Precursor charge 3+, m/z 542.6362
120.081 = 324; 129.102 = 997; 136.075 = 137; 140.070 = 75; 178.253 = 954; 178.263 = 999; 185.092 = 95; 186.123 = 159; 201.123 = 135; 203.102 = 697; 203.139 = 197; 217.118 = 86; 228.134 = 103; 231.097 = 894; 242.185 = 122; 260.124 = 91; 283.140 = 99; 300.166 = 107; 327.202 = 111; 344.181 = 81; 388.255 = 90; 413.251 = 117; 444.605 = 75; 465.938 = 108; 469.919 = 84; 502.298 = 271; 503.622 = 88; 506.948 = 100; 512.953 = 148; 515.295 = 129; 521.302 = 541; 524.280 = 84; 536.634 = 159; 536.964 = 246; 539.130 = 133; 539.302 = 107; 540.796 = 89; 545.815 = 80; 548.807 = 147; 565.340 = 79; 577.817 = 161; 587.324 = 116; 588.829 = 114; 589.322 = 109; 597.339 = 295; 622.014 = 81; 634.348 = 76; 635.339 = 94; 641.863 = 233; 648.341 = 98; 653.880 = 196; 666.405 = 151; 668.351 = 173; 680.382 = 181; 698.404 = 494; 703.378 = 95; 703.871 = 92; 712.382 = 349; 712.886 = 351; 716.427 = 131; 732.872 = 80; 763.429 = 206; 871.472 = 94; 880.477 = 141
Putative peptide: TELKYKM(+15.99)TINGKIA
Confidence in the match: 99%
Modified residues: oxidation on M7
Share of listed intensity explained: 46%
Backbone bonds with an ion: 10 of 13
Labelled peaks: 203.14 is y2 +IA | 388.26 is y4 +GK | 502.30 is y5 +N | 716.43 is y7 +TI | 577.82 is y10²⁺ +YKM(+15.99) | 641.86 is y11²⁺ +K | 698.40 is y12²⁺ +L | 465.94 is y12³⁺ | 231.10 is b2 +TE | 344.18 is b3 +L | 635.34 is b5 +KY | 763.43 is b6 +K | 648.34 is b11²⁺ | 712.38 is b12²⁺ +K | 545.82 is y10-CH4SO²⁺ | 666.41 is y12-CH4SO²⁺ | 703.38 is b12-H2O²⁺ | 703.87 is b12-NH3²⁺ | 203.10 is a2 | 521.30 is prec-CH4SO³⁺ | 536.63 is prec-H2O³⁺ | 536.96 is prec-NH3³⁺ | 300.17 is internal-NGK | 413.25 is internal-INGK | 136.08 is immonium Y | 712.89 is b12²⁺ M+1

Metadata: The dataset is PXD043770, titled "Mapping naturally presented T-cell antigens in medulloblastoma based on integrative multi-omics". The biological material was derived from Homo sapiens. Conditions of this sample: material: brain tumor tissue; clinical group: medulloblastoma; extract: HLA class II immunoprecipitation (Tü39 and L243). The spectra come from peptides that were not subjected to protease digestion. Tandem mass spectra were obtained on Orbitrap Fusion Lumos by means of HCD fragmentation.